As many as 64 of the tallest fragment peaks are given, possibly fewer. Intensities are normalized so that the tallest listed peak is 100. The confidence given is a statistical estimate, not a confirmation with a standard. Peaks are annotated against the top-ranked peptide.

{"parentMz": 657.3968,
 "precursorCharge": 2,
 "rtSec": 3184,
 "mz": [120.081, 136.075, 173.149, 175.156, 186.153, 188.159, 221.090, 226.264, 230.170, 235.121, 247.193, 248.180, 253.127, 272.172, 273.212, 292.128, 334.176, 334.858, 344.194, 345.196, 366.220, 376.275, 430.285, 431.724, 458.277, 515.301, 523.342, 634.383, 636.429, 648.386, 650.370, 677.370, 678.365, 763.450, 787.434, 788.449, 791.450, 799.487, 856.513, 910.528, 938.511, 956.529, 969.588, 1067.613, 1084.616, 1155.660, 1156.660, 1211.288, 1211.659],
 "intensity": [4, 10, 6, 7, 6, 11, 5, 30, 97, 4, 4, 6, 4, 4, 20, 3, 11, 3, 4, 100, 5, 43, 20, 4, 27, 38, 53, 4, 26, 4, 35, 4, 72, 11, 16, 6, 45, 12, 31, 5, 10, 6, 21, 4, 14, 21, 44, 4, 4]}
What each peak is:
376.275 y1 +K[+229.1629]
523.342 y2 +F
636.429 y3 +I
799.487 y4 +Y
856.513 y5 +G
969.588 y6 +I
345.196 b1 +[+229.1629]-D
458.277 b2 +I
515.301 b3 +G
678.365 b4 +Y
791.450 b5 +I
938.511 b6 +F
430.285 a2
650.370 a4
763.450 a5
648.386 p-H2O 2+
221.090 GY internal
334.176 IGY internal
120.081 Imm-F
136.075 Imm-Y
230.170 whole tag
Plausible peptides:
1. [+229.1629]-DIGYIFK[+229.1629] 99%
Modifications: a TMT 6/10/11-plex tag on the N-terminus and a TMT 6/10/11-plex tag on K7
Chemical formula: C58[13C]8H102N10[15N]2O15
Monoisotopic mass: 1312.7797 Da
Precursor mass error: -0.5 ppm
Explained intensity: 73%
Bonds covered: 6 of 6
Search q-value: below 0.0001
Protein: Retinoblastoma-associated protein (RB1, P06400)
Protein's organism: Homo sapiens
Neutral mass: 1312.779 Da
Order not shown by the fragments: none

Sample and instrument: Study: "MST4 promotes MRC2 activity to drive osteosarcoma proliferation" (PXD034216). Species of origin: Homo sapiens. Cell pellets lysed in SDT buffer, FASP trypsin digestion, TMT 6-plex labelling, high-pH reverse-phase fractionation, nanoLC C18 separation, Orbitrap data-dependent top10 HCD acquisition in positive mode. Experimental condition: strain: SaOS-2; material: osteosarcoma cells; tmt mix: MST4 overexpression and empty vector control, three replicates each. Digest: trypsin. For these measurements the instrument was Orbitrap Fusion and fragmentation was done by HCD.